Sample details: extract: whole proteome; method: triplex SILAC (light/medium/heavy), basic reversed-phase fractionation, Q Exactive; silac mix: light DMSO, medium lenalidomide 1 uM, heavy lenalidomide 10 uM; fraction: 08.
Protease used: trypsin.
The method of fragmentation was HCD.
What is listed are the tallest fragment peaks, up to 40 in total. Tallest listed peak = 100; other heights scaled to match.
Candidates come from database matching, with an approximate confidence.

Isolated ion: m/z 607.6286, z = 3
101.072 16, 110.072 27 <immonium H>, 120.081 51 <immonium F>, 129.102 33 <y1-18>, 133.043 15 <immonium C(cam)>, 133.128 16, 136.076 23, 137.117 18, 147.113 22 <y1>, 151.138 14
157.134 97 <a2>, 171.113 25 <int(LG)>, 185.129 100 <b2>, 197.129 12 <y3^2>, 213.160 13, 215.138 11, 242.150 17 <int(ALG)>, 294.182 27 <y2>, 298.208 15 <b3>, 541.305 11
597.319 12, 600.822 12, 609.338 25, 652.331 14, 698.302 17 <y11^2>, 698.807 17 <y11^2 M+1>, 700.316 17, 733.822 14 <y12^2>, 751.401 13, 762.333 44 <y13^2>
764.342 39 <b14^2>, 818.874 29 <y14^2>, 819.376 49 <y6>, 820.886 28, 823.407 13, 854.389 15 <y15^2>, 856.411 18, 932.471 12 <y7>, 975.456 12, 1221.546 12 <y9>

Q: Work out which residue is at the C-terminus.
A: K (lysine).

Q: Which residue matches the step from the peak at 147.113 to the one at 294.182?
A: Peak-to-peak difference 147.069; matches phenylalanine (F), residue mass 147.068.

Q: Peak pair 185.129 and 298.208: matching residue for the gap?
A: Gap 113.079: leucine or isoleucine (L/I), residue mass 113.084.

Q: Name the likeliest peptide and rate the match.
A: {"IALGASSC[+57.0215]EIC[+57.0215]HEVFK": 0.99}

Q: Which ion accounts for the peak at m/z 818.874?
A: mz=818.874; ion=y14^2; description=the last 14 residues (LGASSCEICHEVFK), charge 2+

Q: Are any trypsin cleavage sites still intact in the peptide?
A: No, none.

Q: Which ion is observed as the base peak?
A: The signal at m/z 185.129 is annotated b2: the first 2 residues (IA), charge 1+.

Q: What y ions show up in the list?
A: y1, y2, y3, y6, y7, y9, y11, y12, y13, y14 and y15.